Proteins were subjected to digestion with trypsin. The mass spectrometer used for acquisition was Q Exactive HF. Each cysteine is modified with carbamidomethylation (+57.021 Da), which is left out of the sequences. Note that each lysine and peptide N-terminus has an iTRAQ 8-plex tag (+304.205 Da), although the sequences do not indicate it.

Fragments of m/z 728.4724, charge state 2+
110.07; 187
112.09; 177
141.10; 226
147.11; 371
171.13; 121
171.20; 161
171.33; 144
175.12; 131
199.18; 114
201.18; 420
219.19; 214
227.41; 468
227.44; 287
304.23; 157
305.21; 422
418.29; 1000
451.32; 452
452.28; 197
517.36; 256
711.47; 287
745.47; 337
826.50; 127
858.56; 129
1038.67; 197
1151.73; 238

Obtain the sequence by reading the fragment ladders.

Precursor m/z = 728.4724, charge = 2+, neutral mass = 1454.930 Da.

From a start of water plus a proton (19.018), the y ions read from the C-terminal end:
y1 451.32: +432.30 = K(+304.21)
y3 711.47: +260.15 = tentatively F + L/I, order unknown
y4 826.50: +115.03 = D
y6 1038.67: +212.17 = tentatively L/I + V, order unknown
MH+ minus the last y ion: 417.27 = L/I with the terminal +304.21

The b ladder begins at 1.007 (a proton) and is read from the N-terminus:
b1 418.29: +417.28 = L/I with the terminal +304.21
b2 517.36: +99.07 = V
b4 745.47: +228.11 = tentatively D + L/I, or E + V, or M + P, order unknown
b5 858.56: +113.09 = L/I
MH+ minus water minus the last b ion: 579.37 = tentatively F + K(+304.21), order unknown

Between the cleavages of b 517.36 and y 826.50, by the precursor mass: 113.08 = L/I
Between the cleavages of b 858.56 and y 451.32, by the precursor mass: 147.06 = F

Assigned peptide IVIDLFK, theoretical mass 1454.932 Da. The masses do not tell L from I, so that choice is not read from the ladders.

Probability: 0.99
Peak labels: {"305.21": "tag ion", "418.29": "b1+", "451.32": "y1+", "517.36": "b2+", "711.47": "y3+", "745.47": "b4+", "826.50": "y4+", "858.56": "b5+", "1038.67": "y6+"}